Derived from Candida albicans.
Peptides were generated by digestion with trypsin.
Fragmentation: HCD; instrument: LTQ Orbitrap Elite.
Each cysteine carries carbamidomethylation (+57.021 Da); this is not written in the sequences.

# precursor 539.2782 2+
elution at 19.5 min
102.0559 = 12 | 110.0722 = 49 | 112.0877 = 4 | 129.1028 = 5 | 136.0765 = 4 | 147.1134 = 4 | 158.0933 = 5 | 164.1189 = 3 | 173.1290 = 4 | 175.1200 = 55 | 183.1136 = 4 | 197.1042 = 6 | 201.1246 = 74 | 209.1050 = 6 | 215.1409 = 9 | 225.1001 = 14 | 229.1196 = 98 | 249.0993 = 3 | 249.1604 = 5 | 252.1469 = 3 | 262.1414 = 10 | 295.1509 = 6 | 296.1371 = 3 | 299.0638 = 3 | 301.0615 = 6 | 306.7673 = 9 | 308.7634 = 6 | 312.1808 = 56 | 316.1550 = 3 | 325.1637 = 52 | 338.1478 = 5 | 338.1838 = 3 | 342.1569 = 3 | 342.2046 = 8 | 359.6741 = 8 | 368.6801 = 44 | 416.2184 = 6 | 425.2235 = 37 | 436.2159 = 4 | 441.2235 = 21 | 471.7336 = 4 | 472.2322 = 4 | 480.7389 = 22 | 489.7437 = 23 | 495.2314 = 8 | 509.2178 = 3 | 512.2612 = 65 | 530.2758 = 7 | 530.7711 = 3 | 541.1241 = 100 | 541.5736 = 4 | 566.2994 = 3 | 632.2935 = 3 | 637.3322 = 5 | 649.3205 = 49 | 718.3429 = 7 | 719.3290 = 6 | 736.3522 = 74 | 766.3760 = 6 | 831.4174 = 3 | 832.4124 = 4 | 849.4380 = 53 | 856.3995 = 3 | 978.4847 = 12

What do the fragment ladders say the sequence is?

Precursor m/z = 539.2782, charge = 2+, neutral mass = 1076.542 Da.

y series, read from the C-terminus, beginning at water plus a proton (19.018):
y1 175.1200: +156.1022 = R
y2 312.1808: +137.0608 = H
y3 441.2235: +129.0427 = E
y4 512.2612: +71.0377 = A
y5 649.3205: +137.0593 = H
y6 736.3522: +87.0317 = S
y7 849.4380: +113.0858 = L/I
y8 978.4847: +129.0467 = E
Going from the last y ion to the whole peptide (MH+): 99.06 = V

b ladder, starting at 1.007 for a proton, read from the N-terminus:
b2 229.1196: +228.1123 = a gap consistent with D + L/I, or E + V, or M + P
b3 342.2046: +113.0850 = L/I
b5 566.2994: +224.0948 = a gap consistent with H + S
b6 637.3322: +71.0328 = A
b7 766.3760: +129.0438 = E
From the final b ion to the whole peptide (MH+ minus water): 293.16 = a gap consistent with H + R

Peptide match VELSHAEHR; calc. mass 1076.536 Da. The masses do not tell L from I, so that choice is not read from the ladders.

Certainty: almost certain, 99%
Fragment assignments:
102.06	Imm-E
110.07	Imm-H
112.09	Imm-R-NH3
158.09	y(1)-NH3
175.12	y(1)
197.10	int SH-CO
201.12	a(2)
209.11	int HA
225.10	int SH
229.12	b(2)
295.15	y(2)-NH3
296.14	int SHA
312.18	y(2)
316.16	y(5)-H2O++
325.16	y(5)++
338.15	int HAE
338.18	int LSH
342.20	b(3)
359.67	y(6)-H2O++
368.68	y(6)++
416.22	y(7)-H2O++
425.22	y(7)++
441.22	y(3)
480.74	y(8)-H2O++
489.74	y(8)++
495.23	y(4)-NH3
512.26	y(4)
530.28	p-H2O++
530.77	p-NH3++
566.30	b(5)
632.29	y(5)-NH3
637.33	b(6)
649.32	y(5)
718.34	y(6)-H2O
719.33	y(6)-NH3
736.35	y(6)
766.38	b(7)
832.41	y(7)-NH3
849.44	y(7)
978.48	y(8)